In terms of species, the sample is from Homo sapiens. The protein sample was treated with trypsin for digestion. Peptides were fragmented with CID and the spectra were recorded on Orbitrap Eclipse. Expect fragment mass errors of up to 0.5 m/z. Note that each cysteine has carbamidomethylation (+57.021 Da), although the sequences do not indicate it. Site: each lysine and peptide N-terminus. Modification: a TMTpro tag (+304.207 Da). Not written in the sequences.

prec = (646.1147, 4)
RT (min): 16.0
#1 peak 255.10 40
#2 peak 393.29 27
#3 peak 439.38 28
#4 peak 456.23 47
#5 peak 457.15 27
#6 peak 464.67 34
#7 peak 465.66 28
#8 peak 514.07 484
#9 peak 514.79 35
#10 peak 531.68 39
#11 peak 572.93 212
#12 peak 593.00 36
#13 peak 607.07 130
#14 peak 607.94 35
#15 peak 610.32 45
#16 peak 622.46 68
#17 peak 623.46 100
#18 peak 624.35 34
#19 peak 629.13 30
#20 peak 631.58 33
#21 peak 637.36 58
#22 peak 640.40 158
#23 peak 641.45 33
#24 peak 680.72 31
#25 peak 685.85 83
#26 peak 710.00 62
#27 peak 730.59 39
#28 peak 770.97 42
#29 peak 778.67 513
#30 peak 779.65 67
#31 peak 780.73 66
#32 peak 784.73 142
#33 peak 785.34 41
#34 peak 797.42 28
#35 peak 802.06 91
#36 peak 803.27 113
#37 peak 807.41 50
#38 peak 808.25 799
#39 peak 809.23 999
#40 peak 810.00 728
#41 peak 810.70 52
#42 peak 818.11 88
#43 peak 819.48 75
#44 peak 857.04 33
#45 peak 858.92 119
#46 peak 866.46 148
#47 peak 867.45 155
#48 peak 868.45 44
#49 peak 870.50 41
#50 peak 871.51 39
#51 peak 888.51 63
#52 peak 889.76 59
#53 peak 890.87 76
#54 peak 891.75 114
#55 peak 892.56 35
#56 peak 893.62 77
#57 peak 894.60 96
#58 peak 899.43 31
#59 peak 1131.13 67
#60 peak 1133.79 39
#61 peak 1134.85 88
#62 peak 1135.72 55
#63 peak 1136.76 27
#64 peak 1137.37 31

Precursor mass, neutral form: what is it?
Taking the proton mass 1.00728 off the m/z and then multiplying by 4 gives 2580.430 Da.

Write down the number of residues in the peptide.
Peptide length = 16 residues.

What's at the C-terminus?
Arginine (R)

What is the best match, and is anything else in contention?
SKSDGEAKPEPSPSPR
Match confidence: 98%

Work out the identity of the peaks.
y(4) 456.23; y(6) 640.40; y(8) 866.46; y(10)²⁺ 685.85; y(12)²⁺ 778.67; b(4)²⁺ 514.07; b(6)²⁺ 607.07; b(8)²⁺ 858.92; b(8)³⁺ 572.93; b(15)³⁺ 803.27; y(2)-NH3 255.10; y(6)-NH3 623.46; b(3)-H2O 893.62; b(3)-NH3 894.60; y(6)-NH3 13C 624.35; y(6) 13C 641.45

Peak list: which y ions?
y4, y6, y8, y10 and y12.

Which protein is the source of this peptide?
DNA (cytosine-5)-methyltransferase 1 (DNMT1, P26358), residues 141 to 156.

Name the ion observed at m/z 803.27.
At m/z 803.27: b(15)³⁺, corresponding to the first 15 residues (SKSDGEAKPEPSPSP), charge 3+.